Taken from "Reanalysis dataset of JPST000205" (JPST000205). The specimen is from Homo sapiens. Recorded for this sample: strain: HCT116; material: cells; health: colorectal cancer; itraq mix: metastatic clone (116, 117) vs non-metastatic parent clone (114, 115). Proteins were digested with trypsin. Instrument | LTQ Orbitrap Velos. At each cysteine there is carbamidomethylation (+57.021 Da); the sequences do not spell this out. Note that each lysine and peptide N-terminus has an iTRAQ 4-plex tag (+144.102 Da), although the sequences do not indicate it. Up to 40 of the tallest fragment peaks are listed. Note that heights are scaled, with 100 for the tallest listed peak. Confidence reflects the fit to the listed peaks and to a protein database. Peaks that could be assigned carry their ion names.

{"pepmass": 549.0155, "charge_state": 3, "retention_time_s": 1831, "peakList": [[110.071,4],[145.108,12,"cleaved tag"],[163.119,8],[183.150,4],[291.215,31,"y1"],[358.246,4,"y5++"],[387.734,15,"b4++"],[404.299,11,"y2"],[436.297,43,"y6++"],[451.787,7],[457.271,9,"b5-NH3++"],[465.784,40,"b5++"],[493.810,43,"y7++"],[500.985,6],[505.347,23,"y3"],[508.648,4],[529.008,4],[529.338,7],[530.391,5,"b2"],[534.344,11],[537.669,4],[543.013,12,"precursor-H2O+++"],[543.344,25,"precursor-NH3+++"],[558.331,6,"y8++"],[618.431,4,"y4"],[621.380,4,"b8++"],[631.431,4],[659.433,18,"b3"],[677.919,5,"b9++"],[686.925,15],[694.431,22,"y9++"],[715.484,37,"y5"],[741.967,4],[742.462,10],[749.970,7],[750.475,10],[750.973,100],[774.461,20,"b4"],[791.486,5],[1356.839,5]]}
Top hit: IKEDRPITIK, 99%
PTMs: only the fixed ones
Molecular formula: C66[13C]9H133N18[15N]3O19
Calculated monoisotopic mass: 1644.0300 Da
Share of listed intensity explained: 64%
Bond coverage: 9 of 9
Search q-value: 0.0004
From protein: Vacuolar protein sorting-associated protein 28 homolog (VPS28, Q9UK41)
Protein positions: 110-119
Residues the ladder does not order: none